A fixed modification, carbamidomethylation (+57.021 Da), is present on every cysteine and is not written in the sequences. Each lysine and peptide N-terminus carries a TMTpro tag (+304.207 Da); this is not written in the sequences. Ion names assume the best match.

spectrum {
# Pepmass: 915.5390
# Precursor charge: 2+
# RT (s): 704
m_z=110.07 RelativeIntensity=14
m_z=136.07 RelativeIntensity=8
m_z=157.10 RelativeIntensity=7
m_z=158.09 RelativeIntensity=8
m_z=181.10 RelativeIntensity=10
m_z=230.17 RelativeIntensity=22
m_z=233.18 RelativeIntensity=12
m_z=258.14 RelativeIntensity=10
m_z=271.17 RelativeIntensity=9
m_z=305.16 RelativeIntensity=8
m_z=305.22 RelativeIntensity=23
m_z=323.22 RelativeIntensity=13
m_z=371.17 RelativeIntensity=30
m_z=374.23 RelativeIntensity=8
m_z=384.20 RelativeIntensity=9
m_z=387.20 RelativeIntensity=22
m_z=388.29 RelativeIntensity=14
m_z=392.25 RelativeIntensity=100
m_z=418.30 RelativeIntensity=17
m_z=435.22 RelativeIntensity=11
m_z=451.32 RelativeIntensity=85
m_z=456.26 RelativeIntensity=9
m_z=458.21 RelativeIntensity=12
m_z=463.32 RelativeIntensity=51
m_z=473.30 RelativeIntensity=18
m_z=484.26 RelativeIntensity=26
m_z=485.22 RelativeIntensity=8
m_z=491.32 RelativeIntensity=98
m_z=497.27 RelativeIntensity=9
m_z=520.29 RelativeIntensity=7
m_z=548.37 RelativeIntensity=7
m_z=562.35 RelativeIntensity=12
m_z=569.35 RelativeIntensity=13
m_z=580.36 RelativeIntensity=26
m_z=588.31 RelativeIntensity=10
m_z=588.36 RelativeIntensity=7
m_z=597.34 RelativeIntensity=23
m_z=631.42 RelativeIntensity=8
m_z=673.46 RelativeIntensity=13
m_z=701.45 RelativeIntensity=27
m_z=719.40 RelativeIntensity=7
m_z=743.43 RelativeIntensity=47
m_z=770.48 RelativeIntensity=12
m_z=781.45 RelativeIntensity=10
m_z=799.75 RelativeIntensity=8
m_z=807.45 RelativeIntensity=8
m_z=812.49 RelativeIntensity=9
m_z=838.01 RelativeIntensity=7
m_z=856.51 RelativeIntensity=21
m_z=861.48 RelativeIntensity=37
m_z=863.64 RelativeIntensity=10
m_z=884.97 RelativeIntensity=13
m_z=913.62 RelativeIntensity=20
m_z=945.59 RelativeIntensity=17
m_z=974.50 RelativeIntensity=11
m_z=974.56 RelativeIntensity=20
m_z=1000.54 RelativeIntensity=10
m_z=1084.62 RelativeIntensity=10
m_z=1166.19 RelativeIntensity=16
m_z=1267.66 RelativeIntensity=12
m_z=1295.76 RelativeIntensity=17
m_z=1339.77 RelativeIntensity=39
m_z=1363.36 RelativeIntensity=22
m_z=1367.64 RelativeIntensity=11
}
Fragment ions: y1 +K 451.32, y2 +E 580.36, y3 +Y 743.43, y4 +L 856.51, y8 1339.77, b1 +S 392.25, b2 +V 491.32, b3 +P 588.36, b4 +L 701.45, b5 +C 861.48, b6 +I 974.56, y2-H2O 562.35, b2-H2O 473.30, a2 463.32, a4 673.46, int. PLC 371.17, int. LCI 387.20, int. PLCI 484.26, Imm-Y 136.07, intact tag 305.22
Match: SVPLCILYEK
Assignment confidence: secure
Elemental formula: C72[13C]14H142N14[15N]4O22S | Monoisotopic mass: 1829.0618 Da | Precursor error: +0.9 ppm | Bond coverage: 9 of 9 | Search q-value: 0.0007 | Measured neutral mass: 1829.063 Da | Order not shown by the fragments: none

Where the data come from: The sample was sourced from Homo sapiens. Experimental condition: run type: fraction series; material: spinal cord tissue; extract: high-pH reversed-phase peptide fraction; fraction: 23. Proteins were proteolysed with trypsin. Tandem mass spectra were obtained on Orbitrap Astral by means of HCD fragmentation.